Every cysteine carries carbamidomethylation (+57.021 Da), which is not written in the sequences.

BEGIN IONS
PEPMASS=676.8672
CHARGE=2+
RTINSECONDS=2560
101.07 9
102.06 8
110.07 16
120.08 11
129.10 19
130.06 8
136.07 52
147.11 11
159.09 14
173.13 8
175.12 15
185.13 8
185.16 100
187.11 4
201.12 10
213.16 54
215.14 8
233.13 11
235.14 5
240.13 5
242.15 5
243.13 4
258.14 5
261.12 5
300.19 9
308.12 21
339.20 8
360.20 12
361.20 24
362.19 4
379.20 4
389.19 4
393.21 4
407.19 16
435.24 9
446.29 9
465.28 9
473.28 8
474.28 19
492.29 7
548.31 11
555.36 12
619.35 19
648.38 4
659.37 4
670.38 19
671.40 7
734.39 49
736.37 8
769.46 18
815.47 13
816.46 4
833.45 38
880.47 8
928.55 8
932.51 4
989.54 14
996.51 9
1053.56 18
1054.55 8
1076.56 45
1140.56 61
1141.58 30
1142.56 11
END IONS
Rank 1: VLSGYVDAIM[Oxidation]IR (high, 99%)
Mods: oxidation on M10
Theoretical neutral mass: 1351.7170 Da
Matched intensity: 64%
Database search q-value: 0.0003
Protein: Ornithine carbamoyltransferase (argF, P18186)
Protein positions: 97-108
Measured neutral mass: 1351.720 Da
Order not shown by the fragments: V1-L2, D7-A8, M10-I11
Peaks accounted for: 175.12 -> y1 | 435.24 -> y3 | 548.31 -> y4 | 734.39 -> y6 | 833.45 -> y7 | 996.51 -> y8 | 1053.56 -> y9 | 1140.56 -> y10 | 213.16 -> b2 | 300.19 -> b3 | 619.35 -> b6 | 555.36 -> y5-CH4SO | 670.38 -> y6-CH4SO | 989.54 -> y9-CH4SO | 1076.56 -> y10-CH4SO | 339.20 -> b4-H2O | 185.16 -> a2 | 173.13 -> int LS-CO | 185.13 -> int AI | 201.12 -> int LS | 233.13 -> int IM[Oxidation]-CO | 240.13 -> int LSG-H2O | 258.14 -> int LSG | 261.12 -> int IM[Oxidation] | 308.12 -> int SGY | 407.19 -> int SGYV | 136.07 -> immonium Y

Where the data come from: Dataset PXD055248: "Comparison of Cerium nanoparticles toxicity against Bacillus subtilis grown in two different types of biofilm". Taxonomy: Bacillus subtilis. Sample conditions: strain: NCIB3610. Proteins were cut into peptides with trypsin. Instrument used: Q Exactive.